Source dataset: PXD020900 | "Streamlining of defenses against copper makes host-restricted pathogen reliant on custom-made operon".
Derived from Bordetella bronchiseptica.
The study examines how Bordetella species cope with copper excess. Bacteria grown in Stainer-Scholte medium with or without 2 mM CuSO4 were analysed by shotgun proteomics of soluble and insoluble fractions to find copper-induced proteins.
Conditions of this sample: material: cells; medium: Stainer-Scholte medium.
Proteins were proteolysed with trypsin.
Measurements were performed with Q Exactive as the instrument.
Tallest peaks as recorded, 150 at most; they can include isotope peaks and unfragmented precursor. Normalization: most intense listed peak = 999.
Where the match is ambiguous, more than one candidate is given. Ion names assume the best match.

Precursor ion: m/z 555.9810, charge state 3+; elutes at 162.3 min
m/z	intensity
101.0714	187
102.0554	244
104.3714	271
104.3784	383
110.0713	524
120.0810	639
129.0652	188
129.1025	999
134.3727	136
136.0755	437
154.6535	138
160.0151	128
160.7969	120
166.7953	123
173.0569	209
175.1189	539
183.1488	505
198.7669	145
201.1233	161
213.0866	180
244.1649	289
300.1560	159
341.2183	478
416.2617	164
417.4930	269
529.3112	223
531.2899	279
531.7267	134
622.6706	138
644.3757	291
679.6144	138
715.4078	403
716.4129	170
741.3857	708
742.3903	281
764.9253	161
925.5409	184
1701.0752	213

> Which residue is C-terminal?
R, arginine.

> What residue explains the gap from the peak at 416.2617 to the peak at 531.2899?
The distance between the peaks is 115.0282, which fits the residue mass of aspartate (D), 115.0269.

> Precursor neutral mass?
1664.921 Da, which is the difference m/z − 1.00728 multiplied by 3.

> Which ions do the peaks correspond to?
175.12: y1+, 416.26: y3+, 531.29: y4+, 644.38: y5+, 715.41: y6+, 925.54: y8+, 529.31: b5+, 741.39: b7+, 300.16: int ALD, 101.07: imm Q, 716.41: y6+ iso1, 742.39: b7+ iso1

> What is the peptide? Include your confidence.
RGTLTPDPLALDLQR (99%)

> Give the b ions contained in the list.
b5 and b7.